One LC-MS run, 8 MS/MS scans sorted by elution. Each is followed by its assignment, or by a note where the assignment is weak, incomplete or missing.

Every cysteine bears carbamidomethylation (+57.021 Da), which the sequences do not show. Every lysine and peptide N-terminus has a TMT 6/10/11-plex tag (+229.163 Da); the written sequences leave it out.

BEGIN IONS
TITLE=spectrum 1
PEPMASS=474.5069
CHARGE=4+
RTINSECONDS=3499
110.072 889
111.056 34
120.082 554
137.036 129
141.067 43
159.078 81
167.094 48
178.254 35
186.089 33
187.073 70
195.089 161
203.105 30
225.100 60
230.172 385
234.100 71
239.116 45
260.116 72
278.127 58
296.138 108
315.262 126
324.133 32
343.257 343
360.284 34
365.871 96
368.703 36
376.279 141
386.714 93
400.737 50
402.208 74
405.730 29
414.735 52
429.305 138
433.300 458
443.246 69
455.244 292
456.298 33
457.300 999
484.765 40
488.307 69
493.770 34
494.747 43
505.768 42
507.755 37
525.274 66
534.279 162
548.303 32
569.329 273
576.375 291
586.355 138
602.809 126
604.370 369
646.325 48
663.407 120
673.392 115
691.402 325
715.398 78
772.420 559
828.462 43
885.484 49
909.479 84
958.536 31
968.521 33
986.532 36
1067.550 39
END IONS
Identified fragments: 376.279 = y_1; 433.300 = y_2; 586.355 = y_3; 715.398 = y_4; 772.420 = y_5; 386.714 = y_5(2+); 909.479 = y_6; 455.244 = y_6(2+); 505.768 = y_7(2+); 1067.550 = y_8; 534.279 = y_8(2+); 602.809 = y_9(2+); 402.208 = y_9(3+); 646.325 = y_10(2+); 343.257 = b_1; 457.300 = b_2; 604.370 = b_3; 691.402 = b_4; 828.462 = b_5; 414.735 = b_5(2+); 885.484 = b_6; 443.246 = b_6(2+); 986.532 = b_7; 493.770 = b_7(2+); 569.329 = y_3-17; 525.274 = y_8-18(2+); 673.392 = b_4-18; 405.730 = b_5-18(2+); 968.521 = b_7-18; 484.765 = b_7-18(2+); 315.262 = a_1; 429.305 = a_2; 576.375 = a_3; 663.407 = a_4; 958.536 = a_7; 141.067 = GT-18 internal; 159.078 = GT internal; 167.094 = HG-28 internal; 187.073 = GE internal; 195.089 = HG internal; 225.100 = SH internal; 239.116 = TH internal; 278.127 = HGT-18 internal; 296.138 = HGT internal; 324.133 = HGE internal; 110.072 = Imm-H; 120.082 = Imm-F; 230.172 = cleaved tag
Possible sequences:
* LNFSHGTHGEH[Oxidation]GK [75%]
Measured neutral mass: 1893.998 Da

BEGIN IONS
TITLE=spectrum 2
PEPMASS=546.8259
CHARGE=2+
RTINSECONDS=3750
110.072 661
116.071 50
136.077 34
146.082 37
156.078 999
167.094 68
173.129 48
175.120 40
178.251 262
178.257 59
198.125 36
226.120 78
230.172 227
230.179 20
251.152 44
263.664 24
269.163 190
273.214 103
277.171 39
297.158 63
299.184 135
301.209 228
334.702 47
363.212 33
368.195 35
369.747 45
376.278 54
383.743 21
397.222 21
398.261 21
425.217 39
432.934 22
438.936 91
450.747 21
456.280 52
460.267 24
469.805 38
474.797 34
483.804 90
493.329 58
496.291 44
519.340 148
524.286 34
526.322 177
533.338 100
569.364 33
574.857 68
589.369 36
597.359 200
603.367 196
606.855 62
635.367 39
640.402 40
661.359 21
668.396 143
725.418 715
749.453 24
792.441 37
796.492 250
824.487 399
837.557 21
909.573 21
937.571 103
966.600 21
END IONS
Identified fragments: 156.078 = y_1; 269.163 = y_2; 496.291 = y_5; 792.441 = y_8; 301.209 = b_1; 398.261 = b_2; 526.322 = b_3; 597.359 = b_4; 668.396 = b_5; 725.418 = b_6; 824.487 = b_7; 937.571 = b_8; 251.152 = y_2-18; 273.214 = a_1; 569.364 = a_4; 640.402 = a_5; 796.492 = a_7; 909.573 = a_8; 198.125 = PQ-28 internal; 226.120 = PQ internal; 297.158 = PQA internal; 368.195 = PQAA internal; 425.217 = PQAAG internal; 524.286 = PQAAGV internal; 110.072 = Imm-H; 230.172 = cleaved tag
Possible sequences:
* APQAAGVIH [99%]
Chemical formula: C46[13C]4H82N13[15N]O13
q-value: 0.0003
Measured neutral mass: 1091.637 Da
Cleavage: one end was not made by the enzyme
Order taken from the database: none

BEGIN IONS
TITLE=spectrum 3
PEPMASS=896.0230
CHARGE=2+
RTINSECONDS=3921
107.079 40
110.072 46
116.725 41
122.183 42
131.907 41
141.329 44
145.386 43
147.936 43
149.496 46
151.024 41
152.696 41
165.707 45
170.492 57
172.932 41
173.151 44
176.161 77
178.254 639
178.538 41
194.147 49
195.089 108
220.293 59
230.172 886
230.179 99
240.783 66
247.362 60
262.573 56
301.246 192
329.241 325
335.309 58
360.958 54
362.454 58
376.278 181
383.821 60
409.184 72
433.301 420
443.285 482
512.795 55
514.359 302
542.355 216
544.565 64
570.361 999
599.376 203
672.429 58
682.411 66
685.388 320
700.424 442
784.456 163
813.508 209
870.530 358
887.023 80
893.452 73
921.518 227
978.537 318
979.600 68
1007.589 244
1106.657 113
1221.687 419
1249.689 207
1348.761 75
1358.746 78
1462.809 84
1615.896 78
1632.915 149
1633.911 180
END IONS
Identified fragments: 376.278 = y_1; 433.301 = y_2; 570.361 = y_3; 685.388 = y_4; 784.456 = y_5; 921.518 = y_6; 978.537 = y_7; 1249.689 = y_10; 1348.761 = y_11; 1462.809 = y_12; 329.241 = b_1; 443.285 = b_2; 542.355 = b_3; 599.376 = b_4; 700.424 = b_5; 813.508 = b_6; 870.530 = b_7; 1007.589 = b_8; 1106.657 = b_9; 1221.687 = b_10; 1358.746 = b_11; 682.411 = b_5-18; 301.246 = a_1; 514.359 = a_3; 672.429 = a_5; 979.600 = a_8; 887.023 = p-18(2+); 195.089 = GH internal; 409.184 = GHVD internal; 110.072 = Imm-H; 230.172 = cleaved tag
Possible sequences:
* VNVGTIGHVDHGK [99%]
Chemical formula: C73[13C]8H133N21[15N]2O22
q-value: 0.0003
Measured neutral mass: 1790.031 Da
Cleavage: one end was not made by the enzyme
Order taken from the database: none

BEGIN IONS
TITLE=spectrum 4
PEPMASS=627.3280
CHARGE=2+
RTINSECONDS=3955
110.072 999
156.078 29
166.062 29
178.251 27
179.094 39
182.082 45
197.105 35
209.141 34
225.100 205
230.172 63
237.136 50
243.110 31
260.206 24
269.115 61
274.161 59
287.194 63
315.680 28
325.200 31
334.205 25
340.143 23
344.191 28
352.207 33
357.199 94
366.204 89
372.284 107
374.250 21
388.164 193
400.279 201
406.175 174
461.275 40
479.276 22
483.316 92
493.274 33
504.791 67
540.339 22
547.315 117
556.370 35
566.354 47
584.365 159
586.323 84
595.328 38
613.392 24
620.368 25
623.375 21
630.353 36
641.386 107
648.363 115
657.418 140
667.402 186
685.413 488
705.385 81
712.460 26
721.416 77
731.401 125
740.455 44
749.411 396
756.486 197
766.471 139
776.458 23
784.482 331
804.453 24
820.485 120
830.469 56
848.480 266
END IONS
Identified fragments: 182.082 = y_1; 269.115 = y_2; 406.175 = y_3; 287.194 = b_1; 400.279 = b_2; 547.315 = b_3; 648.363 = b_4; 749.411 = b_5; 848.480 = b_6; 493.274 = b_7(2+); 388.164 = y_3-18; 483.316 = b_3-64; 584.365 = b_4-64; 630.353 = b_4-18; 685.413 = b_5-64; 731.401 = b_5-18; 784.482 = b_6-64; 830.469 = b_6-18; 372.284 = a_2; 620.368 = a_4; 721.416 = a_5; 820.485 = a_6; 595.328 = p-64(2+); 197.105 = HS-28 internal; 209.141 = VH-28 internal; 225.100 = HS internal; 237.136 = VH internal; 110.072 = Imm-H; 230.172 = cleaved tag
Possible sequences:
* GLM[Oxidation]TTVHSY [99%]
Chemical formula: C52[13C]4H89N12[15N]O17S
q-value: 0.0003
Measured neutral mass: 1252.641 Da
Cleavage: one end was not made by the enzyme
Order taken from the database: none

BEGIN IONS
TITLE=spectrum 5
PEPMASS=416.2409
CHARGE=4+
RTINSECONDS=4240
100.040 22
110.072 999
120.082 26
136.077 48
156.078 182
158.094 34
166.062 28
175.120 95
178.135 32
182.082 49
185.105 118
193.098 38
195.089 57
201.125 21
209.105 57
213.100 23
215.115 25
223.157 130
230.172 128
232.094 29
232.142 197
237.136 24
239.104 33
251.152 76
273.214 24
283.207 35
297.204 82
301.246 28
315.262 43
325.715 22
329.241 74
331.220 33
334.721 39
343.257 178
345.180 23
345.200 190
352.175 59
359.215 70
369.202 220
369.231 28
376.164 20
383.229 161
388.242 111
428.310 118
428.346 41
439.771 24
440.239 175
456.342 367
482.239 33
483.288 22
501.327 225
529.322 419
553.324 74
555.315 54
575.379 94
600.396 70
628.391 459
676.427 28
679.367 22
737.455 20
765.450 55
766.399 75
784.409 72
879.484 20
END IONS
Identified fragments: nothing assigned
Possible sequences: no confident match
Measured neutral mass: 1660.934 Da

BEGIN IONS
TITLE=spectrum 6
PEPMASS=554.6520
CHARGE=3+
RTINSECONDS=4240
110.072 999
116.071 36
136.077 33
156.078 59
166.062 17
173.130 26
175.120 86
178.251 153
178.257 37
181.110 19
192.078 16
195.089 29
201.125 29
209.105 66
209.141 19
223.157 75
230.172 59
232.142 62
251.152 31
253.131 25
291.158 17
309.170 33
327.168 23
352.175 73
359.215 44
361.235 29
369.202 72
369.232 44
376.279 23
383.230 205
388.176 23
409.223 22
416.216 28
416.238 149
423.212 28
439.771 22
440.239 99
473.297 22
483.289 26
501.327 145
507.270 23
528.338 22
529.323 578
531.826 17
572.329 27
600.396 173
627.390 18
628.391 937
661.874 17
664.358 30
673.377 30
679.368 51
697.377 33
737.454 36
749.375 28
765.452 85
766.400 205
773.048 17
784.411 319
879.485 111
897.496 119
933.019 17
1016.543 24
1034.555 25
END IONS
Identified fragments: nothing assigned
Possible sequences: not identified
Measured neutral mass: 1660.934 Da

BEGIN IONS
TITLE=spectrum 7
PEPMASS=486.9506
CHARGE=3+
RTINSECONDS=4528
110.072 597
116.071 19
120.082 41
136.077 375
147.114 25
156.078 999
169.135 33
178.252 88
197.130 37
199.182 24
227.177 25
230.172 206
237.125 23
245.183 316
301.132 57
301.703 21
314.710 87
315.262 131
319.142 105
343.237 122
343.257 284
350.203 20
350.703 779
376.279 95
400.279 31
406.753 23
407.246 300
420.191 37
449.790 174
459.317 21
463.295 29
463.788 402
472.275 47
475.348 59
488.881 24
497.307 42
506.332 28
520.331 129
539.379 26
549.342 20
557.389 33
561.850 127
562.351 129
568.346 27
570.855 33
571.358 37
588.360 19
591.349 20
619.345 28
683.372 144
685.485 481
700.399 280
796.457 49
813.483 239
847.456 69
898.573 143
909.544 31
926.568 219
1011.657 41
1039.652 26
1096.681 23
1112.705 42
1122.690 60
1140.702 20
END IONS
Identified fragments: 156.078 = y_1; 319.142 = y_2; 420.191 = y_3; 700.399 = b_5; 350.703 = b_5(2+); 813.483 = b_6; 407.246 = b_6(2+); 926.568 = b_7; 463.788 = b_7(2+); 1039.652 = b_8; 520.331 = b_8(2+); 1140.702 = b_9; 570.855 = b_9(2+); 301.132 = y_2-18; 497.307 = b_3-17; 568.346 = b_4-17; 683.372 = b_5-17; 796.457 = b_6-17; 909.544 = b_7-17; 1122.690 = b_9-18; 561.850 = b_9-18(2+); 898.573 = a_7; 1011.657 = a_8; 1112.705 = a_9; 199.182 = LI-28 internal; 227.177 = LI internal; 110.072 = Imm-H; 136.077 = Imm-Y; 230.172 = cleaved tag; 562.351 = b_9-18(2+) isotope; 571.358 = b_9(2+) isotope
Possible sequences:
* RAGADLIITYH [99%]
Chemical formula: C63[13C]4H108N17[15N]O18
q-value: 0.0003
Measured neutral mass: 1457.830 Da
Cleavage: one end was not made by the enzyme
Order taken from the database: R1-D5

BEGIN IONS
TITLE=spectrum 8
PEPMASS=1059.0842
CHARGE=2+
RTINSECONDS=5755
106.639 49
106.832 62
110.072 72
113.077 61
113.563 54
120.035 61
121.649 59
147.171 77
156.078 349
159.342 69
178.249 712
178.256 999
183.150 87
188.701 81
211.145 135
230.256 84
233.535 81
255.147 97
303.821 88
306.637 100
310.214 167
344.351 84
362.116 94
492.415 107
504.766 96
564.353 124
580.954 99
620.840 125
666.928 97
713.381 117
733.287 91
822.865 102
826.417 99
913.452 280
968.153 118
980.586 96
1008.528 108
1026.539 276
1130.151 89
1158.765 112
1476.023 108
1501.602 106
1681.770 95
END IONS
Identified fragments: 156.078 = y_1; 255.147 = y_2; 564.353 = y_5; 826.417 = b_6; 913.452 = b_7; 1026.539 = b_8; 1008.528 = b_8-18; 310.214 = PLV internal; 110.072 = Imm-H
Possible sequences:
* YSTTGSSLLTNAQPLVVH [90%]
Chemical formula: C91[13C]4H154N23[15N]O30
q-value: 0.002
Measured neutral mass: 2116.154 Da
Cleavage: one end was not made by the enzyme
Order taken from the database: Y1-S6, L9-Q13, P14-V16

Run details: The origin of the sample is Desulfitobacterium hafniense DCB-2. Sample details: strain: DCB-2; material: cells; extract: OFF-Gel peptide fraction; fraction: 10. Proteins were digested with trypsin. Spectra were acquired by HCD fragmentation; the instrument was Orbitrap Fusion Lumos.